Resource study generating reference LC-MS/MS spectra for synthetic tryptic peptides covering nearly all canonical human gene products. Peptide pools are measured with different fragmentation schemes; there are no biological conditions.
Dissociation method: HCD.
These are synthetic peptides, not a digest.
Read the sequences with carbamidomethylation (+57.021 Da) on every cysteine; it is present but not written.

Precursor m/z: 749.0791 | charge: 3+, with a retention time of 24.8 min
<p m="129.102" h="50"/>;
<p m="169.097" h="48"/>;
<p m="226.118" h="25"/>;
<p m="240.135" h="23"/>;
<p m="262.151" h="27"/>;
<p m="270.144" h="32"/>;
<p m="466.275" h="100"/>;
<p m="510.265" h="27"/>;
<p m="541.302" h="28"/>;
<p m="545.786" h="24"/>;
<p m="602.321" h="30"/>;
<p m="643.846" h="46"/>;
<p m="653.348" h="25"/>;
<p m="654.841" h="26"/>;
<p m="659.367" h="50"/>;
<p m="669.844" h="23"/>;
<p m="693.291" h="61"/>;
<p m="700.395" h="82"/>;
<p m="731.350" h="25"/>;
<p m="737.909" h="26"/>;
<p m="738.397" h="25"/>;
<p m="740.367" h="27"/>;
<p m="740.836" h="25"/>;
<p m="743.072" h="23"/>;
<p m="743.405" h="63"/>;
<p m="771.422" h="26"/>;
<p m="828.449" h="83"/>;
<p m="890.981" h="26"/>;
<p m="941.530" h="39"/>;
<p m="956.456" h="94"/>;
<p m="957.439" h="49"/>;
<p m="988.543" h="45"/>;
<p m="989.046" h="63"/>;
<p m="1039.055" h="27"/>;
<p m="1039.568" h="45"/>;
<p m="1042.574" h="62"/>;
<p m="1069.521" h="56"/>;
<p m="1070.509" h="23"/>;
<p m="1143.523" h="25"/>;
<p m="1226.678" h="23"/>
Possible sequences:
- APTPSKAGAHTALTLGAPHPPPR, probability 0.90
Monoisotopic mass: 2244.2127 Da
Mass error: +1.2 ppm
Matched intensity: 58%
Backbone bonds with an ion: 10 of 22
Ions assigned:
b2	169.097
int. GAP	226.118
b3	270.144
y4	466.275
b11^2	510.265
b12^2	545.786
b13^2	602.321
b14-H2O^2	643.846
y20^3	659.367
y6	700.395
b16^2	737.909
parent-H2O^3	743.072
parent-NH3^3	743.405
y7	771.422
y8	828.449
y9	941.530
y20^2	988.543
y20^2 isotope	989.046
y21^2	1039.055
y10	1042.574
y12	1226.678